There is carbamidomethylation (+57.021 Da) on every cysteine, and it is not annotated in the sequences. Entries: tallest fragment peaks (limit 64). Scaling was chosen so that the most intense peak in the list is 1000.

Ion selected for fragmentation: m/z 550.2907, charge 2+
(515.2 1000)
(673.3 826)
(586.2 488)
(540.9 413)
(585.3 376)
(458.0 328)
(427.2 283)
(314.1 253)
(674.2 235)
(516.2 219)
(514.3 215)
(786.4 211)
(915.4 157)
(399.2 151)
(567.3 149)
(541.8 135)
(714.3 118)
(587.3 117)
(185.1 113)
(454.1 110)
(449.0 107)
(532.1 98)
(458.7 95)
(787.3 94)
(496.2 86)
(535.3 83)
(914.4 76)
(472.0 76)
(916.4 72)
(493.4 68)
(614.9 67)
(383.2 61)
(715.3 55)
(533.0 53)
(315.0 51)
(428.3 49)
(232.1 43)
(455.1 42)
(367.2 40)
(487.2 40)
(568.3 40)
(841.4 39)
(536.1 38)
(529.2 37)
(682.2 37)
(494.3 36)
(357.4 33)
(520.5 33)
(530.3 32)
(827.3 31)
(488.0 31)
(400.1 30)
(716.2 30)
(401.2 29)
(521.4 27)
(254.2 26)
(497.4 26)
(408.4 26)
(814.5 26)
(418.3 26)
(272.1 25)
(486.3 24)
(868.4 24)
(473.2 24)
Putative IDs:
#1 LAEISAPGEGR: 99%
PTMs: none
Calculated monoisotopic mass: 1098.5669 Da
Mass error: -0.1 ppm
Intensity explained: 75%
Bonds covered: 7 of 10
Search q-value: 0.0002
Interpreted peaks: 185.1 [b2]; 232.1 [y2]; 314.1 [b3]; 399.2 [a4]; 418.3 [y4]; 427.2 [b4]; 428.3 [b4 M+1]; 458.0 [y9^2+]; 486.3 [a5]; 496.2 [b5-H2O]; 497.4 [b5-H2O M+1]; 514.3 [b5]; 515.2 [y5]; 516.2 [y5 M+1]; 540.9 [precursor-H2O^2+]; 567.3 [b6-H2O]; 585.3 [b6]; 586.2 [y6]; 587.3 [y6 M+1]; 673.3 [y7]; 674.2 [y7 M+1]; 786.4 [y8]; 787.3 [y8 M+1]; 868.4 [b9]; 915.4 [y9]; 916.4 [y9 M+1]

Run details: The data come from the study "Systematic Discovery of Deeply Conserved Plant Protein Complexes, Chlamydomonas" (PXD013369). The specimen is from Chlamydomonas reinhardtii. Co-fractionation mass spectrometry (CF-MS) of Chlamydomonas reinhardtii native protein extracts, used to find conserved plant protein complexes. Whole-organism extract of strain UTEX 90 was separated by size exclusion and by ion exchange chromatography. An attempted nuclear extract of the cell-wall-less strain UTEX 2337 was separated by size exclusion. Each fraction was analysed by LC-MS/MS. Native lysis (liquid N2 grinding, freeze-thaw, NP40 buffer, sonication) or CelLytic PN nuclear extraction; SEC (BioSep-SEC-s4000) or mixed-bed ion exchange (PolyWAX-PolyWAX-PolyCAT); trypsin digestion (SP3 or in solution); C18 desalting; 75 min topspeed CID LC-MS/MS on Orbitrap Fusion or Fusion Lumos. Sample details: run type: fraction series; strain: UTEX 2337 (cell wall-less); material: whole cells; extract: nuclear extract (CelLytic PN kit); method: size exclusion fractionation (BioSep-SEC-s4000), Orbitrap Fusion; fraction: 14. Digestion of the proteins employed trypsin. Low-resolution MS/MS; allow 0.5 m/z on fragment masses.